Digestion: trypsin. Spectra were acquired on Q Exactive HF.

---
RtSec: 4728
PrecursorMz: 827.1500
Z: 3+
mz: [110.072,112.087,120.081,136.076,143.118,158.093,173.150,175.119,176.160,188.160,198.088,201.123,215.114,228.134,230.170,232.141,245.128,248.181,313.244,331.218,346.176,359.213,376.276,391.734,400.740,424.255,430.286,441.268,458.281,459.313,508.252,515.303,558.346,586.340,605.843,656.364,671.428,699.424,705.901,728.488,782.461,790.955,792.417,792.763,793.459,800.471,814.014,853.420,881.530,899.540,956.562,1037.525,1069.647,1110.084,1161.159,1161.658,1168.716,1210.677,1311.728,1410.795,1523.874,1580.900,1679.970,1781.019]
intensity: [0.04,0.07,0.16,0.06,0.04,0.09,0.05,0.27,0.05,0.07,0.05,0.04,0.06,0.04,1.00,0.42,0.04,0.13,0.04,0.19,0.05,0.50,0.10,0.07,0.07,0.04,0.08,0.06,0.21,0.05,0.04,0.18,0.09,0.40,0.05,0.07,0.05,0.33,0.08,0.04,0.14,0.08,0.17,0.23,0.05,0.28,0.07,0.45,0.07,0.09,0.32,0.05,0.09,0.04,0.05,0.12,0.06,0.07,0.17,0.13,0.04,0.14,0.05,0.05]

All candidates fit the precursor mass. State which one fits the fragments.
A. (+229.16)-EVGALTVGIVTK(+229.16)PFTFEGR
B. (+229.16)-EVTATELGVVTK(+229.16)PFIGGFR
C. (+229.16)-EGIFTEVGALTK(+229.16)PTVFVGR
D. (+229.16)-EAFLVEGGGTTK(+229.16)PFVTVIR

Option A, (+229.16)-EVGALTVGIVTK(+229.16)PFTFEGR.

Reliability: confident, 99%
Ion assignments: immonium R-NH3 = 112.087 | immonium F = 120.081 | y1-NH3 = 158.093 | y1 = 175.119 | internal TV = 201.123 | y2-NH3 = 215.114 | internal VGA = 228.134 | cleaved tag = 230.170 | y2 = 232.141 | internal PF = 245.128 | a1 = 331.218 | internal PFT = 346.176 | b1 = 359.213 | a2 = 430.286 | b2 = 458.281 | internal TK(+229.16) = 459.313 | y4 = 508.252 | b3 = 515.303 | a4 = 558.346 | b4 = 586.340 | y8++ = 605.843 | y9++ = 656.364 | a5 = 671.428 | b5 = 699.424 | y10++ = 705.901 | b6-H2O = 782.461 | y12++ = 790.955 | b6 = 800.471 | b12++ = 814.014 | y7 = 853.420 | b7-H2O = 881.530 | b7 = 899.540 | b8 = 956.562 | b9 = 1069.647 | b10 = 1168.716 | y8 = 1210.677 | y9 = 1311.728 | y10 = 1410.795 | y11 = 1523.874 | y12 = 1580.900 | y13 = 1679.970 | y14 = 1781.019